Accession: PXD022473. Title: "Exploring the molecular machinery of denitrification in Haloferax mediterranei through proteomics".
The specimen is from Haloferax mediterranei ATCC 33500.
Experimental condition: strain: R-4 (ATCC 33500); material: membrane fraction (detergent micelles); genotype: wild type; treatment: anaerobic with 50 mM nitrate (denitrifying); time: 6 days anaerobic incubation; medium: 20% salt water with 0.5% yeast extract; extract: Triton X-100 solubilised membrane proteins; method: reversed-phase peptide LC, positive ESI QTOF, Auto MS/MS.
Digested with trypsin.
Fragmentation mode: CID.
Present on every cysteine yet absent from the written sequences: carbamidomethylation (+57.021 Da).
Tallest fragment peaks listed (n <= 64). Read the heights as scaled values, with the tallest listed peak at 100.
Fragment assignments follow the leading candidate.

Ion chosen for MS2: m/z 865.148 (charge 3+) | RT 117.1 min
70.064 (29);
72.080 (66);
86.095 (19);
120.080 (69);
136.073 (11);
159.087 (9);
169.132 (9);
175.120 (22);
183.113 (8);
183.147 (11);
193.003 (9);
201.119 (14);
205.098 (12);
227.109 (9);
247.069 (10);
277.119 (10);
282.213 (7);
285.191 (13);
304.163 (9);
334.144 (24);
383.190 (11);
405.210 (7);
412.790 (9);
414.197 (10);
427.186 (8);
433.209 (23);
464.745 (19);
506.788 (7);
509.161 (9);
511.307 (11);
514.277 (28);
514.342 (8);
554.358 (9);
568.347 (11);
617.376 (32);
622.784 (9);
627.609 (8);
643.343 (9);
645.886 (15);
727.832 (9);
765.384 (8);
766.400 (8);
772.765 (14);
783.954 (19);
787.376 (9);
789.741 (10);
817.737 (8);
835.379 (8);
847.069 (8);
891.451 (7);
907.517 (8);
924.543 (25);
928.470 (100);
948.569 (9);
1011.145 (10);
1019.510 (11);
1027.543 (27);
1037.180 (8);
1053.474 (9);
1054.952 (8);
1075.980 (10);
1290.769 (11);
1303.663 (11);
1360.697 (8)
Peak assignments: 928.470: y8+, 120.080: F immonium, 72.080: V immonium, 617.376: b11++, 70.064: P immonium, 514.277: y9++, 1027.543: y9+, 924.543: b8+, 334.144: internal GFE, 433.209: internal VGFE, 175.120: y1+, 783.954: b14++, 464.745: y8++, 86.095: L/I immonium, 645.886: b12++, 205.098: internal GF, 511.307: b9++, 1290.769: b12+, 1303.663: y11+, 277.119: internal FE, 414.197: internal NGLE, 643.343: internal PLVGFE, 907.517: b8-NH3+, 427.186: internal PVDD, 1360.697: y12+, 891.451: y16-NH3++
Rank 1: (carb)-IIIKNGLEPLVGFEVPVDDLVDR
Estimated confidence: 25%
Other contenders: none of these 75%
Observed mass: 2592.422 Da